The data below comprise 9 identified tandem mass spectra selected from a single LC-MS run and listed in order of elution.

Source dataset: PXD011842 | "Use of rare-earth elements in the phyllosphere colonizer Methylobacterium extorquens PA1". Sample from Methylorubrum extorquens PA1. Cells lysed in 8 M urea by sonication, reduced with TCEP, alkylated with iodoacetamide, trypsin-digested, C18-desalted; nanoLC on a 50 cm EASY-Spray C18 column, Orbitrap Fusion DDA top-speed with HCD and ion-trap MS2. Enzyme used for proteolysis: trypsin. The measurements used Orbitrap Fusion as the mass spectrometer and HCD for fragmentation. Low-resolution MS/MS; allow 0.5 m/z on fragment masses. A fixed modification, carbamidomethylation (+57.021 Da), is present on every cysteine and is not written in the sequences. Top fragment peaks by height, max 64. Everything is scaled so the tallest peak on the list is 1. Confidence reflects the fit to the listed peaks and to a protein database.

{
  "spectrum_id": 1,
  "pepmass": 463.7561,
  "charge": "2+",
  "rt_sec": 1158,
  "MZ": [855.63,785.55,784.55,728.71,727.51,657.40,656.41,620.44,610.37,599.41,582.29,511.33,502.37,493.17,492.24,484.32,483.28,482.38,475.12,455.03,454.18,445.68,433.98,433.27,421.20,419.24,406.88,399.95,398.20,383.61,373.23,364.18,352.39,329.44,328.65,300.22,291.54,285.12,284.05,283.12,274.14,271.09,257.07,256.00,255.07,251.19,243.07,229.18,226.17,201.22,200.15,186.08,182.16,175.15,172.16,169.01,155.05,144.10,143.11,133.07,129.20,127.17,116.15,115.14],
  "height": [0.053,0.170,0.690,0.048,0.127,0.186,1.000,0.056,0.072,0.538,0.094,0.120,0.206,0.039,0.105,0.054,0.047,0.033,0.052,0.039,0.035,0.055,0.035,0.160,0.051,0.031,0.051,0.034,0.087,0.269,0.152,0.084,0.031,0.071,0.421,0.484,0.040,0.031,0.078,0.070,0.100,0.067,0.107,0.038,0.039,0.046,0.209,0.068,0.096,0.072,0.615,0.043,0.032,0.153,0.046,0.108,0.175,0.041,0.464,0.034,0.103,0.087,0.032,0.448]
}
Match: AAGAGPEVVR - very high
Chemical formula: C39H67N13O13 | Share of listed intensity explained: 68% | Backbone bonds with an ion: 9 of 9 | From protein: O-acetylhomoserine aminocarboxypropyltransferase (KEC54_14375, A0AAX3W9S2) | Species: Methylorubrum extorquens | Precursor neutral mass: 925.498 Da
Peak annotations:
a2: 115.14
b2: 143.11
a3: 172.16
y1: 175.15
b3-H2O: 182.16
b3: 200.15
b4: 271.09
y2: 274.14
y5++: 300.22
y6++: 328.65
y7++: 364.18
y3: 373.23
y4-H2O: 484.32
y4: 502.37
y5-NH3: 582.29
y5: 599.41
y6: 656.41
y6 isotope: 657.40
y7: 727.51
y7 isotope: 728.71
y8: 784.55
y8 isotope: 785.55
y9: 855.63

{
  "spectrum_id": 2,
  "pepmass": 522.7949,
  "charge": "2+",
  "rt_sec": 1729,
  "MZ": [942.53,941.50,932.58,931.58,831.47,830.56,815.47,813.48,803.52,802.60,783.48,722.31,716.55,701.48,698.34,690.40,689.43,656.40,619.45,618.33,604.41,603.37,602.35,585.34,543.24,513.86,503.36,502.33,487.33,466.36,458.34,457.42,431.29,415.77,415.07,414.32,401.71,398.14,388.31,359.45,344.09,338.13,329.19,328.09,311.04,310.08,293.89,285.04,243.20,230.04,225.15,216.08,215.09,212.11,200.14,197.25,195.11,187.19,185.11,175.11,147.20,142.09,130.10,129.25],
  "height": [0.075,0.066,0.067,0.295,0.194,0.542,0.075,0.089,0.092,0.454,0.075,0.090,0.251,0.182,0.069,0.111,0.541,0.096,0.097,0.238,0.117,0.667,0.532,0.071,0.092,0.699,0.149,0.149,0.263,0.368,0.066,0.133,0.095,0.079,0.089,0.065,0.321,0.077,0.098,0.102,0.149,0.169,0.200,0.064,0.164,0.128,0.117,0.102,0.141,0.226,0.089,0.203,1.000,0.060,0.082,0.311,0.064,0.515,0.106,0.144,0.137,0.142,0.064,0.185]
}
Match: ITNLTAHFK - very high
Chemical formula: C48H77N13O13 | Share of listed intensity explained: 50% | Backbone bonds with an ion: 7 of 8 | From protein: Small ribosomal subunit protein uS15 (rpsO, A9W8P9) | Species: Methylorubrum extorquens | Precursor neutral mass: 1043.575 Da
Peak annotations:
y1-H2O: 129.25
y1: 147.20
a2: 187.19
b2-H2O: 197.25
b2: 215.09
b3: 329.19
y7++: 415.77
y3: 431.29
y8++: 466.36
y4: 502.33
prec-H2O++: 513.86
b5: 543.24
y5-H2O: 585.34
y5: 603.37
y5 isotope: 604.41
y6-H2O: 698.34
y6: 716.55
y7-NH3: 813.48
y7: 830.56
y7 isotope: 831.47
y8: 931.58
y8 isotope: 932.58

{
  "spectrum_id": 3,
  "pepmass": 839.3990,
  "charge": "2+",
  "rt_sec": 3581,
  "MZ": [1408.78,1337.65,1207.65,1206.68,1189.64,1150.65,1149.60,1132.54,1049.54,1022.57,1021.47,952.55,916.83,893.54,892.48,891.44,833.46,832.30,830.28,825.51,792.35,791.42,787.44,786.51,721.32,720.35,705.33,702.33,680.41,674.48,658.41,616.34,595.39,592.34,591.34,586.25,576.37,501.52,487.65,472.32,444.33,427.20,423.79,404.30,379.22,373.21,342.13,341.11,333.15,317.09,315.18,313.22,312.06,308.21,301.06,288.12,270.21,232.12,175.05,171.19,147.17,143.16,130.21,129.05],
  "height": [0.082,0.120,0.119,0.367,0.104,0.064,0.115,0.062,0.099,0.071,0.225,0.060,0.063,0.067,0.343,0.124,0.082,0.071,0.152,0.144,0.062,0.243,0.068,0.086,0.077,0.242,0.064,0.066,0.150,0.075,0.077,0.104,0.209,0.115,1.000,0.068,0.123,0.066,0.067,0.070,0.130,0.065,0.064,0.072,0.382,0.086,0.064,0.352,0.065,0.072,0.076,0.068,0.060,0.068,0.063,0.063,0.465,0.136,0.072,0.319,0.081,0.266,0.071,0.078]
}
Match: GIVAMGQETAEPDFGR - very high
Chemical formula: C71H112N20O25S | Share of listed intensity explained: 69% | Backbone bonds with an ion: 13 of 15 | Precursor neutral mass: 1676.783 Da
Peak annotations:
a2: 143.16
b2: 171.19
y1: 175.05
y2: 232.12
b3: 270.21
a4: 313.22
b4: 341.11
y3: 379.22
a5: 444.33
b5: 472.32
y5: 591.34
y5 isotope: 592.34
y6-H2O: 702.33
y6: 720.35
y6 isotope: 721.32
b8: 786.51
y7: 791.42
y7 isotope: 792.35
prec-H2O++: 830.28
y8: 892.48
y8 isotope: 893.54
y9: 1021.47
y9 isotope: 1022.57
y10-NH3: 1132.54
y10: 1149.60
y10 isotope: 1150.65
y11-NH3: 1189.64
y11: 1206.68
y11 isotope: 1207.65
y12: 1337.65
y13: 1408.78

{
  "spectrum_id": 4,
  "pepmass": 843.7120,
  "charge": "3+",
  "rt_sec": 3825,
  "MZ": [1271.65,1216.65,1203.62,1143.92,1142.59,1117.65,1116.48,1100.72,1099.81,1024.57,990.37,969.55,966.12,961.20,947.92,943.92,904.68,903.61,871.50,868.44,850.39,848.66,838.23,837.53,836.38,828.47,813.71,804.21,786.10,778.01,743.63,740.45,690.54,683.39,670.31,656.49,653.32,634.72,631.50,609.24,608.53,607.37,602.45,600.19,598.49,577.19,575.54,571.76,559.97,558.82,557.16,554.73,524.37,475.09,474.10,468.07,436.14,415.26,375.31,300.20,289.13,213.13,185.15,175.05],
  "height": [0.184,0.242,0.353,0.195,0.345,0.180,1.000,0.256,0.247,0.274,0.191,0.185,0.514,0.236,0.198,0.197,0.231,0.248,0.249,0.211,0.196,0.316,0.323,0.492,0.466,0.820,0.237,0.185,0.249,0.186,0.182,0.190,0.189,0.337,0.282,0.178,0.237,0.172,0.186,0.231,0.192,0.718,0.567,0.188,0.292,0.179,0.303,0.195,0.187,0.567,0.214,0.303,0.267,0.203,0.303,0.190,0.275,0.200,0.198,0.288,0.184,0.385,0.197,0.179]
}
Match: TM[Oxidation]NTYLGACQGLSPDDVDEATVR - high
Chemical formula: C103H165N29O41S2 | Share of listed intensity explained: 31% | Backbone bonds with an ion: 10 of 22 | From protein: Adenosine kinase (BK022_13395, A0A1S1P509) | Species: Methylorubrum extorquens | Precursor neutral mass: 2528.114 Da
Peak annotations:
y1: 175.05
y3: 375.31
y10++: 558.82
y5: 575.54
b11-H2O++: 598.49
y11++: 602.45
b11++: 607.37
b5-H2O: 609.24
y6: 690.54
b6: 740.45
b15++: 813.71
b8-H2O: 850.39
b8: 868.44
y10: 1116.48
y10 isotope: 1117.65
y11: 1203.62

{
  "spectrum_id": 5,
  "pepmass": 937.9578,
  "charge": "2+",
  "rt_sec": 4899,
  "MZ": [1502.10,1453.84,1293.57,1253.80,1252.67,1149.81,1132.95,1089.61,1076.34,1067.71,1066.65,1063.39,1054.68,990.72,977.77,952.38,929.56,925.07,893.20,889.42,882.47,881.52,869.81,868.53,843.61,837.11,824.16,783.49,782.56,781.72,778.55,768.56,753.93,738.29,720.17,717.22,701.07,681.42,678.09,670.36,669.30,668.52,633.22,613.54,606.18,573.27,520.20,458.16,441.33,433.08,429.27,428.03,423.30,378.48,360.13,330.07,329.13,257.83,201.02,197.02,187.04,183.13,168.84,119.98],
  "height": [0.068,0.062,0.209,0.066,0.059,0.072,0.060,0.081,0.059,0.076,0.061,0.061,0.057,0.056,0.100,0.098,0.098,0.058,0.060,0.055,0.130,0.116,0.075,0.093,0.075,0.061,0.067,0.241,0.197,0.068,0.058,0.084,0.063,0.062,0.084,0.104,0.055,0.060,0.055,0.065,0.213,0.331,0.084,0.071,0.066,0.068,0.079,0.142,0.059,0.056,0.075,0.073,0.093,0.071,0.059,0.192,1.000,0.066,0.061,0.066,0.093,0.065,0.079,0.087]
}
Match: GMSFSLDANAVNPLEPGR - very high
Chemical formula: C80H127N23O27S | Share of listed intensity explained: 36% | Backbone bonds with an ion: 10 of 17 | Precursor neutral mass: 1873.901 Da
Peak annotations:
immonium F: 119.98
y3: 329.13
b4: 423.30
y4-NH3: 441.33
y4: 458.16
y6: 668.52
b7-H2O: 720.17
b7: 738.29
y7: 782.56
y8: 881.52
y9: 952.38
y10: 1066.65
y12: 1252.67

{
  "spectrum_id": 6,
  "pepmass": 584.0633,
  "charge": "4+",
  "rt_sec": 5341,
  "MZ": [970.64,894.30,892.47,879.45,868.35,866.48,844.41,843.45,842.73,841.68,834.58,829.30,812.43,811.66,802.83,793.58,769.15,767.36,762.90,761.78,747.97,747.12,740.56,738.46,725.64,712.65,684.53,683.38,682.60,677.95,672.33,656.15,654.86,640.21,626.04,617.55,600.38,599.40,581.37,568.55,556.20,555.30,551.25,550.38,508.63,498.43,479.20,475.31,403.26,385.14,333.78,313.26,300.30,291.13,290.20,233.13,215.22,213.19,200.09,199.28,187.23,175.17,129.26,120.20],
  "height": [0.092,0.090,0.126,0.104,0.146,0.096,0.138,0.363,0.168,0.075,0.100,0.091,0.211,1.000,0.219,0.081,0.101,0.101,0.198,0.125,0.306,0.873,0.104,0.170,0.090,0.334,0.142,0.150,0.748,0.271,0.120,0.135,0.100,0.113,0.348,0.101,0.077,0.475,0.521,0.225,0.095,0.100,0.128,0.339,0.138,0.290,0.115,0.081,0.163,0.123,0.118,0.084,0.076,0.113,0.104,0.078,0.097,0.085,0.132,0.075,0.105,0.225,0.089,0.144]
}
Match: RDLLTLEELDRLCGVFIDR - very high
Chemical formula: C101H169N29O32S | Share of listed intensity explained: 58% | Backbone bonds with an ion: 12 of 18 | From protein: GTP 3',8-cyclase (moaA, A0A2N9AQZ0) | Species: Methylorubrum extorquens | Precursor neutral mass: 2332.224 Da
Peak annotations:
immonium F: 120.20
a1: 129.26
y1: 175.17
y2: 290.20
b5++: 300.30
y3: 403.26
b4 or y12+++: 498.43
y4: 550.38
y4 isotope: 551.25
y9++: 568.55
b5-H2O: 581.37
b5: 599.40
b5 isotope: 600.38
y10++: 626.04
b11++: 677.95
y11++: 682.60
b6: 712.65
b12-H2O++: 725.64
y12++: 747.12
y13++: 811.66
b7: 841.68
y7: 866.48
y14++: 868.35
b15++: 892.47
b8: 970.64

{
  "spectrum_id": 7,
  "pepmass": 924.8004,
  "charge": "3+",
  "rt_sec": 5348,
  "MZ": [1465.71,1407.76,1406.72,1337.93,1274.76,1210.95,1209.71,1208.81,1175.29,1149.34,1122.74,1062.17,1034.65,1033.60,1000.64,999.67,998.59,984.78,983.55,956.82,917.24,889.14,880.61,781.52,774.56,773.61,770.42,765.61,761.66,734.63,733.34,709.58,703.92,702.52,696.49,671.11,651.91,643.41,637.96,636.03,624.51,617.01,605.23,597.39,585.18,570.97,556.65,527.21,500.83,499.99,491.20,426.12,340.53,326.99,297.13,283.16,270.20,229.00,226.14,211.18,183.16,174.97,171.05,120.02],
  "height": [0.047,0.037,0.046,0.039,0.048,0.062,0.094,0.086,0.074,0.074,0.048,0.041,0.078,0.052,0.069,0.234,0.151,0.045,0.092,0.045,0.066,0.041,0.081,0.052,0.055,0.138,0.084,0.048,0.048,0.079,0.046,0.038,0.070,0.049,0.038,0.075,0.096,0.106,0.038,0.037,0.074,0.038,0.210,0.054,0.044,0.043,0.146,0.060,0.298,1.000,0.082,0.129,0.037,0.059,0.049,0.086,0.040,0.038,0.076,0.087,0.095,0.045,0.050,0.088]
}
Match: FYDPDEGRVTIDGVPLPQADLDALR - high
Chemical formula: C123H190N32O41 | Share of listed intensity explained: 41% | Backbone bonds with an ion: 8 of 24 | Precursor neutral mass: 2771.379 Da
Peak annotations:
immonium F: 120.02
y2-H2O: 270.20
a2: 283.16
b3: 426.12
b8++: 491.20
y9++: 499.99
y10++: 556.65
y11++: 605.23
y6: 702.52
b13++: 733.34
y7: 773.61
y7 isotope: 774.56
y9: 998.59
y11: 1208.81
b13: 1465.71

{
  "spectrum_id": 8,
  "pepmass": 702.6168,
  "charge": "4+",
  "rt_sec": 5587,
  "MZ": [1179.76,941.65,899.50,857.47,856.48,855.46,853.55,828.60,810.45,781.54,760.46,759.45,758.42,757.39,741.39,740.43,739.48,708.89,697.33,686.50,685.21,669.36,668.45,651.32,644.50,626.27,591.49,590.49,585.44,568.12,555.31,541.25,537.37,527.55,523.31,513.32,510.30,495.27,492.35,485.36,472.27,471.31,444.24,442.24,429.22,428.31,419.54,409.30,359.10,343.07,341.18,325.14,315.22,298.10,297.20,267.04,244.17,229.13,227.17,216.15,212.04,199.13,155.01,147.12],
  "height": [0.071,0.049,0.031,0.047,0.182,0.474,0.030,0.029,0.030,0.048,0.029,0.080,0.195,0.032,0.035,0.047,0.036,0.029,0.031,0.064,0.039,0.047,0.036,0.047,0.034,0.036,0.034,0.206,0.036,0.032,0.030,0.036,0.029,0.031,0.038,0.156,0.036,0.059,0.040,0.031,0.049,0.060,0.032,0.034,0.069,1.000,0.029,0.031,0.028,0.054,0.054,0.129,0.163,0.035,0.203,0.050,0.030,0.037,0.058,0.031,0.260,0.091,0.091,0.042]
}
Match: LLNMLTLAAASDQTGGAPGGLPGGMPTPAK - high
Chemical formula: C121H203N33O39S2 | Share of listed intensity explained: 66% | Backbone bonds with an ion: 12 of 29 | Precursor neutral mass: 2806.438 Da
Peak annotations:
y1: 147.12
a2: 199.13
b2: 227.17
y3-H2O: 297.20
y3: 315.22
b3: 341.18
y9++: 428.31
a4: 444.24
y5-H2O: 495.27
y5: 513.32
b5: 585.44
y13++: 590.49
y6: 644.50
b6-H2O: 668.45
b6-NH3: 669.36
b6: 686.50
y8-H2O: 740.43
y8: 758.42
y8 isotope: 759.45
b7-H2O: 781.54
b8-NH3: 853.55
y9: 855.46
y9 isotope: 856.48
b9: 941.65
y13: 1179.76

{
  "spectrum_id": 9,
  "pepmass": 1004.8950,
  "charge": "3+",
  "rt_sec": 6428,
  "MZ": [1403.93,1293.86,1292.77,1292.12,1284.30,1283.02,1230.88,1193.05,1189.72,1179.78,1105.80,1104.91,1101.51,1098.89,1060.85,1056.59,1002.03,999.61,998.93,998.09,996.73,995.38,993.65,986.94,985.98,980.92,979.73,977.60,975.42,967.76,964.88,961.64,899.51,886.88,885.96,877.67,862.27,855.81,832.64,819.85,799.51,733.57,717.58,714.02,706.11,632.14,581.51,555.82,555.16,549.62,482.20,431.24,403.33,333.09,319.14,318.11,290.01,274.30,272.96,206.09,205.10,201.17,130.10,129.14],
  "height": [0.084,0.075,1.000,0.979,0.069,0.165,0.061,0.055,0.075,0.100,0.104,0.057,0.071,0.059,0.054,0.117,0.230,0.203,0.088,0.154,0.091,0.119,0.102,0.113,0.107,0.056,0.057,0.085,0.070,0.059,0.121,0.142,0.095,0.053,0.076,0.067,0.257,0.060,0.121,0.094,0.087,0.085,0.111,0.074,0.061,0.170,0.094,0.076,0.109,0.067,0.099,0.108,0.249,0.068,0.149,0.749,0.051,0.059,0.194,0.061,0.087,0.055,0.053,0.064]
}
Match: FGLIPEFVGRLPVLATLEDLDEEALKK - high
Chemical formula: C140H226N32O41 | Share of listed intensity explained: 29% | Backbone bonds with an ion: 8 of 26 | From protein: ATP-dependent Clp protease ATP-binding subunit ClpX (clpX, A9W5F6) | Species: Methylorubrum extorquens | Precursor neutral mass: 3011.663 Da
Peak annotations:
y1-H2O: 129.14
b2: 205.10
b3: 318.11
b4: 431.24
y6: 717.58
y7: 832.64
y24+++: 899.51
y9: 1060.85
y10: 1189.72
y23++: 1292.12
y12: 1403.93